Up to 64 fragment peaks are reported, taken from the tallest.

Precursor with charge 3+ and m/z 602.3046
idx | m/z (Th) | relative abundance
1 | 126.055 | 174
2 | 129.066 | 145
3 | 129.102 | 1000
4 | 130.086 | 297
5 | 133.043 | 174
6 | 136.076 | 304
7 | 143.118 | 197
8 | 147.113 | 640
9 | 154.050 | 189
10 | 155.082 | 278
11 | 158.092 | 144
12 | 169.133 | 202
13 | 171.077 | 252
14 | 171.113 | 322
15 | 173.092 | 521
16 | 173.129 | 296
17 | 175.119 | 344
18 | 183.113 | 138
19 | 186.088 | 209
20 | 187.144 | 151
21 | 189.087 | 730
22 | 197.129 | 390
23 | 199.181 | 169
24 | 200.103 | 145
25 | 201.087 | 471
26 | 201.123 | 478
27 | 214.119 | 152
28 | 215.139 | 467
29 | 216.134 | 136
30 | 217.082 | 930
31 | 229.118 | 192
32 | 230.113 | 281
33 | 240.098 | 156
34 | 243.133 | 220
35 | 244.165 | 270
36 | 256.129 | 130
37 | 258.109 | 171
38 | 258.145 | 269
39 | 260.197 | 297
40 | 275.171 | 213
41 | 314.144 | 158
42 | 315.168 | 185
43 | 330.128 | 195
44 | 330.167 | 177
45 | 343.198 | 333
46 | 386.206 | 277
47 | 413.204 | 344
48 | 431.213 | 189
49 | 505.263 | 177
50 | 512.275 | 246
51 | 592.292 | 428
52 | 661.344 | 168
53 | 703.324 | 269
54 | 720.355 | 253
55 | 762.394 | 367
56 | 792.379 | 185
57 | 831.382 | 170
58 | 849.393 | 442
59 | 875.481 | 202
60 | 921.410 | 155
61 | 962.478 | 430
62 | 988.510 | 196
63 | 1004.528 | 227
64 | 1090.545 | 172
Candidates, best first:
1) SEITVNAQLEQSTEQK (prob. 0.99)
PTMs: none
Molecular formula: C74H125N21O31
Error: +3.8 ppm
Explained intensity: 44%
Backbone bonds with an ion: 11 of 15
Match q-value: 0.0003
Source protein: Vitellogenin-5 (vit-5, P06125)
Protein positions: 1165-1180
Taxon: Caenorhabditis elegans
Neutral mass: 1803.892 Da
Residues whose order the peaks leave open: S1-E2, V5-A7, T13-E14
Interpreted peaks: 129.102 y1-H2O, 130.086 y1-NH3, 147.113 y1, 189.087 a2, 217.082 b2, 258.145 y2-NH3, 275.171 y2, 314.144 internal NAQ, 315.168 internal TVN, 330.167 b3, 386.206 y3-H2O, 413.204 b4-H2O, 431.213 b4, 505.263 y4, 512.275 b5-H2O, 592.292 y5, 703.324 y6-NH3, 720.355 y6, 831.382 y7-H2O, 849.393 y7, 962.478 y8, 1090.545 y9

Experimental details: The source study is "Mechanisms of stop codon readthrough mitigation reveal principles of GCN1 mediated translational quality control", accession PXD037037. Species in the dataset: Caenorhabditis elegans and Homo sapiens. Protein cleavage by trypsin. MS/MS on Q Exactive HF, fragmentation by HCD.